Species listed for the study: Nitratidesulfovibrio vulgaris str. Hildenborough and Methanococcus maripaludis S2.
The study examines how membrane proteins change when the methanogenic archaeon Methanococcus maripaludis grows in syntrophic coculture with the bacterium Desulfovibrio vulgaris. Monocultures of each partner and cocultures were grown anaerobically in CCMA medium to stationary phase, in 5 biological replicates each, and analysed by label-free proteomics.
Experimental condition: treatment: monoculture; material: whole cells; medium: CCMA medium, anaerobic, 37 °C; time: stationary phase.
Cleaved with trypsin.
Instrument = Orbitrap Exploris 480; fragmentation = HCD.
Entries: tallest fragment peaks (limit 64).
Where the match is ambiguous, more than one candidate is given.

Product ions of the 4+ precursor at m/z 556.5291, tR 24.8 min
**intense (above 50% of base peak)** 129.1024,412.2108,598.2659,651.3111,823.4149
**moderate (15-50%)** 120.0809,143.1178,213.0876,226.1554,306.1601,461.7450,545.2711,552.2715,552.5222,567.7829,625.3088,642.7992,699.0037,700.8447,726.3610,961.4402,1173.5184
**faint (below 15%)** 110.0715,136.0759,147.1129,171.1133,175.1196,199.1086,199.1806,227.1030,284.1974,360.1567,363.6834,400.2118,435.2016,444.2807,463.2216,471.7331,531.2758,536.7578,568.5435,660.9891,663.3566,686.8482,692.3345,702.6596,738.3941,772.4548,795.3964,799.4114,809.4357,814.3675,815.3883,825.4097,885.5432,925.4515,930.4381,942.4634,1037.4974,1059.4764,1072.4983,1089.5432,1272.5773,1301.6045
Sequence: KNEDRGIEFPDVPKYEMR
Confidence in the match: almost certain
Calculated monoisotopic mass: 2222.0790 Da
Matched intensity: 72%
Protein: Type-2 serine--tRNA ligase (serS, O30520)
Protein's organism: Methanococcus maripaludis
Observed mass: 2222.087 Da
Peaks accounted for: 175.1196 -> y1, 306.1601 -> y2, 435.2016 -> y3, 598.2659 -> y4, 726.3610 -> y5, 363.6834 -> y5(2+), 823.4149 -> y6, 412.2108 -> y6(2+), 461.7450 -> y7(2+), 567.7829 -> y9(2+), 660.9891 -> y16(3+), 699.0037 -> y17(3+), 942.4634 -> b8, 471.7331 -> b8(2+), 1089.5432 -> b9, 545.2711 -> b9(2+), 1301.6045 -> b11, 651.3111 -> b11(2+), 700.8447 -> b12(2+), 625.3088 -> b5-H2O, 463.2216 -> b8-NH3(2+), 1072.4983 -> b9-NH3, 536.7578 -> b9-NH3(2+), 642.7992 -> b11-NH3(2+), 692.3345 -> b12-NH3(2+), 552.2715 -> precursor-NH3(4+), 143.1178 -> int GI-CO, 171.1133 -> int GI, 213.0876 -> int PD, 226.1554 -> int PK, 360.1567 -> int FPD, 120.0809 -> imm F, 136.0759 -> imm Y, 552.5222 -> precursor-NH3(4+) iso1